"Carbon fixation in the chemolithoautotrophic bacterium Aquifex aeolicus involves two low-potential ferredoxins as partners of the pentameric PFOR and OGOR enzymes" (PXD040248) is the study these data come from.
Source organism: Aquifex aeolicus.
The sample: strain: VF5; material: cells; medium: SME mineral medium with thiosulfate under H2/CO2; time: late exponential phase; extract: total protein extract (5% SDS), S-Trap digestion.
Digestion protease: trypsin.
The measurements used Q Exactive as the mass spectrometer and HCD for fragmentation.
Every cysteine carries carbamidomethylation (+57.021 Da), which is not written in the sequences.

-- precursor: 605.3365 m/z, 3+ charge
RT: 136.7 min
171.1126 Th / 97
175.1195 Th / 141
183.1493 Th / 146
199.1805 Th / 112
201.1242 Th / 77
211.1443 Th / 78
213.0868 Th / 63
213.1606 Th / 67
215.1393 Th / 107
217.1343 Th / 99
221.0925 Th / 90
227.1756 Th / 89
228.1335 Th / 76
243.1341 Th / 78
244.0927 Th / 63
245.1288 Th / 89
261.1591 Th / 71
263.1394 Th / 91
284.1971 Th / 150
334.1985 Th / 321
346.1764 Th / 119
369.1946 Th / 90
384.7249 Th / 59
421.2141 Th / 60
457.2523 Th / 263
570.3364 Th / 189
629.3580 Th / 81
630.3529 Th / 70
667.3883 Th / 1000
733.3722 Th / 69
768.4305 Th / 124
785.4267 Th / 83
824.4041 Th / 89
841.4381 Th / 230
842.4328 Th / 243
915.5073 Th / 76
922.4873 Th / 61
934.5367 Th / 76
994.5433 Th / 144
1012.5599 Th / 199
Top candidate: LGIIGNSFPFTPIANPR [confident]
Modifications: none | Elemental formula: C85H132N22O22 | Precursor mass error: -0.5 ppm | Share of listed intensity explained: 66% | Backbone bonds with an ion: 9 of 16 | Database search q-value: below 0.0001 | From protein: Sulfur oxidation protein SoxB (soxB, O67671) | Protein positions: 232-248 | Precursor neutral mass: 1812.988 Da | Stretches of unproven order: L1-G2, I4-F8, A14-P16
Fragment annotation:
175.12 → y1
457.25 → y4
570.34 → y5
667.39 → y6
334.20 → y6++
768.43 → y7
384.72 → y7++
915.51 → y8
1012.56 → y9
171.11 → b2
284.20 → b3
994.54 → y9-H2O
785.43 → b8-NH3
183.15 → PI-CO internal
199.18 → II-CO internal
211.14 → PI internal
217.13 → FP-CO internal
227.18 → II internal
245.13 → FP internal
346.18 → PFT internal